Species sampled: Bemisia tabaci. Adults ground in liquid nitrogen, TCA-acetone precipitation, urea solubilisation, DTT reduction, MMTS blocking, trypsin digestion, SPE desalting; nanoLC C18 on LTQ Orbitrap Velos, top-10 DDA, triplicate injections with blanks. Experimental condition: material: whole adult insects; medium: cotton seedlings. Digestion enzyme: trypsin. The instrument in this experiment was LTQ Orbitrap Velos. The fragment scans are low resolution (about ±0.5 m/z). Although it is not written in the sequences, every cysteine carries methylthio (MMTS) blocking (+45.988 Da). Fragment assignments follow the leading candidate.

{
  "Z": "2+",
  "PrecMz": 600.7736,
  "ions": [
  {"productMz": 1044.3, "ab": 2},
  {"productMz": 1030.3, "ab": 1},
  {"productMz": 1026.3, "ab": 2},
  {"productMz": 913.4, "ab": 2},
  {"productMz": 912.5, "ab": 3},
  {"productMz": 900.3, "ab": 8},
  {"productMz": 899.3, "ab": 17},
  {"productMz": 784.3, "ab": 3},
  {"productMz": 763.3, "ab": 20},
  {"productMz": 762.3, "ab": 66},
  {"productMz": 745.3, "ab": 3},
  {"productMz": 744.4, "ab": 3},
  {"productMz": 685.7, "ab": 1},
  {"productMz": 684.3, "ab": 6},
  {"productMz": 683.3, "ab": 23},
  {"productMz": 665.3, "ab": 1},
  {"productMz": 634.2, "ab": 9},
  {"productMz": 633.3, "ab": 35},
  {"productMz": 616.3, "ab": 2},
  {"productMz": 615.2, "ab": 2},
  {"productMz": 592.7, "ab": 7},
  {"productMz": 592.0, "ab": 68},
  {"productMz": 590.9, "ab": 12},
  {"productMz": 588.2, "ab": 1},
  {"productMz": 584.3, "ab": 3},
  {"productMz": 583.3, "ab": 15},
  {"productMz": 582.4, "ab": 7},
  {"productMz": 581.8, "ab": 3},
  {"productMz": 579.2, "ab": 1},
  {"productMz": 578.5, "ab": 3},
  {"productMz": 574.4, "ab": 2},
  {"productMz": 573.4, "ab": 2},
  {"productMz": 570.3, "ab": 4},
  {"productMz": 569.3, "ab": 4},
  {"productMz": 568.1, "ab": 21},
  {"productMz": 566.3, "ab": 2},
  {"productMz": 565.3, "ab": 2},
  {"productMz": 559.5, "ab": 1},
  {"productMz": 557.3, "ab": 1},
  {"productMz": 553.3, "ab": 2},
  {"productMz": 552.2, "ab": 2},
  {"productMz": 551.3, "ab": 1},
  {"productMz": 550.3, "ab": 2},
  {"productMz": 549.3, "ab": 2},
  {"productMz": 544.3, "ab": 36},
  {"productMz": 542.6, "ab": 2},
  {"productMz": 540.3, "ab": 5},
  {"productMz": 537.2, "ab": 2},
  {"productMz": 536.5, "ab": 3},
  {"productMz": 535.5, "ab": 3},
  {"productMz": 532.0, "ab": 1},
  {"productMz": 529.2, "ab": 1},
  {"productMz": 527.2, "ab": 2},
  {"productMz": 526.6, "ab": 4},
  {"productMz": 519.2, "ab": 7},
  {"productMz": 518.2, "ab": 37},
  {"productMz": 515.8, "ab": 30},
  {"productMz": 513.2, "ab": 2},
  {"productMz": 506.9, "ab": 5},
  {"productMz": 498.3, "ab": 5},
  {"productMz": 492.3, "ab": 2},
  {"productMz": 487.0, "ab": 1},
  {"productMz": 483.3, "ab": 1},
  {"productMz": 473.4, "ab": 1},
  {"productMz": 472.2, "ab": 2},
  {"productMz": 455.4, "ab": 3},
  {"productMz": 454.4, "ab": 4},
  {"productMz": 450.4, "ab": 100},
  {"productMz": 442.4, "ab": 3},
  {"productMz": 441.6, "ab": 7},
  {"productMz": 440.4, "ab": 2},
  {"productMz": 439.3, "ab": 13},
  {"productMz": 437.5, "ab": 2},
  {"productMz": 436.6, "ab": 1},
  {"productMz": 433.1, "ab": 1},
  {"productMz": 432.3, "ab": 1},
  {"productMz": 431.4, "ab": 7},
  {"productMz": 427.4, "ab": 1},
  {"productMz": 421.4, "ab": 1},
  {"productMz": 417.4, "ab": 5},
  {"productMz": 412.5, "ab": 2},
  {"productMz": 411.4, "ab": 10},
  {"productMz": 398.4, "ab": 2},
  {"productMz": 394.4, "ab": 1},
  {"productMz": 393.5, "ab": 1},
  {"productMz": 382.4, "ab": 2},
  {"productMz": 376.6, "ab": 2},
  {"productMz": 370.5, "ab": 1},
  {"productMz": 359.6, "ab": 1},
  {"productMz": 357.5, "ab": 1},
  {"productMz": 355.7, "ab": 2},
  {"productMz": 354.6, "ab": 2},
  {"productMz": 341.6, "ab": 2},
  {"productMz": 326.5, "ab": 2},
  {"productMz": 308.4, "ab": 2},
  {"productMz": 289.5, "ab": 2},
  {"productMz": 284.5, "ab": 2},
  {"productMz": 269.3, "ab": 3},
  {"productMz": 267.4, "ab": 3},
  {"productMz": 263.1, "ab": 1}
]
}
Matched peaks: 439.3 = b(4), 440.4 = b(4)+i, 450.4 = y(7)²⁺, 515.8 = y(8)²⁺, 518.2 = y(4), 519.2 = y(4)+i, 540.3 = a(5), 544.3 = y(9)²⁺, 550.3 = b(5)-H2O, 568.1 = b(5), 569.3 = b(5)+i, 592.0 = parent-H2O²⁺, 633.3 = y(5), 634.2 = y(5)+i, 683.3 = b(6), 684.3 = b(6)+i, 744.4 = y(6)-H2O, 762.3 = y(6), 763.3 = y(6)+i, 784.3 = b(7), 899.3 = y(7), 900.3 = y(7)+i, 912.5 = b(8), 913.4 = b(8)+i
Suggested sequence: LGMHEDTQNR
Match probability: 99%
Chemical formula: C47H77N17O18S; Error: -2.2 ppm; Share of listed intensity explained: 71%; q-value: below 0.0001; Organism: Bemisia tabaci; Precursor neutral mass: 1199.533 Da